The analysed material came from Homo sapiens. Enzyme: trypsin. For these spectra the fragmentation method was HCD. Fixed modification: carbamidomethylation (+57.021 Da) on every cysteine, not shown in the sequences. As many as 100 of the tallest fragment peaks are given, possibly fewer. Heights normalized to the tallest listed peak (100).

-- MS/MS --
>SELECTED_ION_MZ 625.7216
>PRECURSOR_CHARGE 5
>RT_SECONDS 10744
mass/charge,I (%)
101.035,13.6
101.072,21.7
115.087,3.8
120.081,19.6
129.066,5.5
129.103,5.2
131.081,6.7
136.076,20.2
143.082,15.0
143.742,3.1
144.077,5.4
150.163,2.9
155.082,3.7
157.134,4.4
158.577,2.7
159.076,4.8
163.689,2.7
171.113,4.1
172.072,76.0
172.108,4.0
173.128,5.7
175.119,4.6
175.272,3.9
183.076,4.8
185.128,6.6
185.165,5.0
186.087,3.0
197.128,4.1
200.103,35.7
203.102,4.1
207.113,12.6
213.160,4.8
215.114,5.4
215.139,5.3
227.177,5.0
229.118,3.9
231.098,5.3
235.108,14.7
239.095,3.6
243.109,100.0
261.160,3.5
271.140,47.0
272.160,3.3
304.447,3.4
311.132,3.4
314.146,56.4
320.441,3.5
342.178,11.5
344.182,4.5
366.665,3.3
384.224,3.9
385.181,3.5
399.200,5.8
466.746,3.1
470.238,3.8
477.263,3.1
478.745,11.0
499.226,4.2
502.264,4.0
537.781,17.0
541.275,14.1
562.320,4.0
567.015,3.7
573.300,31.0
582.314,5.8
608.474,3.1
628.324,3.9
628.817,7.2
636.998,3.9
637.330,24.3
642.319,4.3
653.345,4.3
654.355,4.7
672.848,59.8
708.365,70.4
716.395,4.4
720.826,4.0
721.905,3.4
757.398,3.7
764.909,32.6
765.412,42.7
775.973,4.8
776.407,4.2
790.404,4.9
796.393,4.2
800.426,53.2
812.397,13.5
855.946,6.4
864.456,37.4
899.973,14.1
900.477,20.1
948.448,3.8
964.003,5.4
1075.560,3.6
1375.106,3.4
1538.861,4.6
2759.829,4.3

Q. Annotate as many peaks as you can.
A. 175.119 (y1 +R) | 582.314 (y5) | 653.345 (y6 +A) | 790.404 (y7 +H) | 466.746 (y9 2+ +AA) | 502.264 (y10 2+ +A) | 537.781 (y11 2+ +A) | 573.300 (y12 2+ +A) | 637.330 (y13 2+ +Q) | 672.848 (y14 2+ +A) | 708.365 (y15 2+ +A) | 764.909 (y16 2+ +L) | 800.426 (y17 2+ +A) | 864.456 (y18 2+ +Q) | 899.973 (y19 2+ +A) | 964.003 (y20 2+ +Q) | 101.035 (b1 +[+43.0058]-G) | 172.072 (b2 +A) | 243.109 (b3 +A) | 314.146 (b4 +A) | 499.226 (b6 +QG) | 628.817 (y13-NH3 2+) | 855.946 (y18-NH3 2+) | 144.077 (a2) | 215.114 (a3) | 115.087 (internal AA-CO) | 143.082 (internal AA) | 157.134 (internal AL-CO) | 171.113 (internal VA) | 172.108 (internal AQ-CO) | 185.128 (internal AL) | 186.087 (internal QG) | 200.103 (internal AQ) | 271.140 (internal AAQ) | 272.160 (internal TVA) | 342.178 (internal AAAQ) | 384.224 (internal AQAL) | 385.181 (internal AQGQ) | 399.200 (internal AQAQ) | 101.072 (Imm-Q) | 765.412 (y16 2+ isotope) | 900.477 (y19 2+ isotope)

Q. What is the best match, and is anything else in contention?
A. [+43.0058]-GAAAQGQTQTVAAQAQALAAQAAAAAHAAQAHR, near certain, 99%

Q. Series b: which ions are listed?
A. b1, b2, b3, b4 and b6.

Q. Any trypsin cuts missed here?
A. No missed sites.

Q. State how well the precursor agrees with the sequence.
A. The calculated value is m/z 625.7207, and the resulting error is +1.5 ppm.